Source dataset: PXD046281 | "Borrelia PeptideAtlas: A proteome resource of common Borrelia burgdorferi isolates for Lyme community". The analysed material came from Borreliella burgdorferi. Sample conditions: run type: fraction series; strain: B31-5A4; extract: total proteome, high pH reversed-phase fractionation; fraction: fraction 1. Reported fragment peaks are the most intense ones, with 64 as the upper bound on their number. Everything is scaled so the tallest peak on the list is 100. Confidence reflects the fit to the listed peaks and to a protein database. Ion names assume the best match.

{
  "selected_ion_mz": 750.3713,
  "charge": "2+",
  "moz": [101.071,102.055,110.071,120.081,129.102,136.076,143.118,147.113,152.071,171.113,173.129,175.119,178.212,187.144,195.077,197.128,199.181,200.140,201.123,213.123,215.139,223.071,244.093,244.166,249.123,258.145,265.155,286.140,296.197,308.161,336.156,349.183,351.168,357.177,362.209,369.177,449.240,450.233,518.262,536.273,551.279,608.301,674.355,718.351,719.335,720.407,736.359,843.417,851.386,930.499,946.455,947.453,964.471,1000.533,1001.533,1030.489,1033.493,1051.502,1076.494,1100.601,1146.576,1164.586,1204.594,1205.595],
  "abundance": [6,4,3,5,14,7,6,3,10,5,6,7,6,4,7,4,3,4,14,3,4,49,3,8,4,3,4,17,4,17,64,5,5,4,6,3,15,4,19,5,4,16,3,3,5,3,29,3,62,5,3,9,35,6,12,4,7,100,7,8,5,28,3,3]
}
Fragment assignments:
y(1) +K 147.113
b(1) +(ac)-K 171.113
b(7) 736.359
b(8) +N(deam) 851.386
b(9) +I 964.471
y(1)-18 129.102
y(9)-17 1030.489
b(7)-18 718.351
b(7)-17 719.335
b(9)-18 946.455
a(1) 143.118
int. N(deam)IQ 357.177
immonium Q 101.071
immonium E 102.055
immonium F 120.081
Suggested sequence: (ac)-KPANPGEN(deam)IQNFK (80%); (ac)-KPAN(deam)PGENIQNFK (10%)
Localization is not certain.
Neutral mass: 1498.728 Da